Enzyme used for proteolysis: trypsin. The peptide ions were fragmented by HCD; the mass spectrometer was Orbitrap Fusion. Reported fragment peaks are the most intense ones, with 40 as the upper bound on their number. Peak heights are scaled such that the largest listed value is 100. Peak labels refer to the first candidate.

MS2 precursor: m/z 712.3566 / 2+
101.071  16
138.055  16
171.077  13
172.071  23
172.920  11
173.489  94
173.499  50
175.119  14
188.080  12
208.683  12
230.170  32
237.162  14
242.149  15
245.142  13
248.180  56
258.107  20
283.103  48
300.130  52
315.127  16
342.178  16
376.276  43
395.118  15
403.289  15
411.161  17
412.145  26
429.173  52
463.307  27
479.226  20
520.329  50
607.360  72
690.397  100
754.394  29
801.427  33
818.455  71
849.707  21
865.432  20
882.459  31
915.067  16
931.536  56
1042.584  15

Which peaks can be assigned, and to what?
y1 376.276 | y2 463.307 | y3 520.329 | y4 607.360 | y5 754.394 | y6 882.459 | b2 172.071 | b3 300.130 | b4 429.173 | y5-CH4SO 690.397 | y6-CH4SO 818.455 | y6-NH3 865.432 | y7-CH4SO 931.536 | b3-NH3 283.103 | b4-H2O 411.161 | b4-NH3 412.145 | internal-GQE 315.127 | imm. Q 101.071 | intact tag 230.170

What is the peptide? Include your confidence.
NGQEIQM[+15.9949]SGSK[+229.1629]
Match probability: 99%

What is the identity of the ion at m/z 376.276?
m/z 376.276 is assigned as y1, that is, the last residue (K), charge 1+.

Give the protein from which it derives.
Myosin-binding protein C, cardiac-type (A0A8D0NZ70), residues 470 to 480; number of other genes with the same peptide: 9.

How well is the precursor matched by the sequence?
The deviation from the calculated m/z of 712.3561 is +0.7 ppm.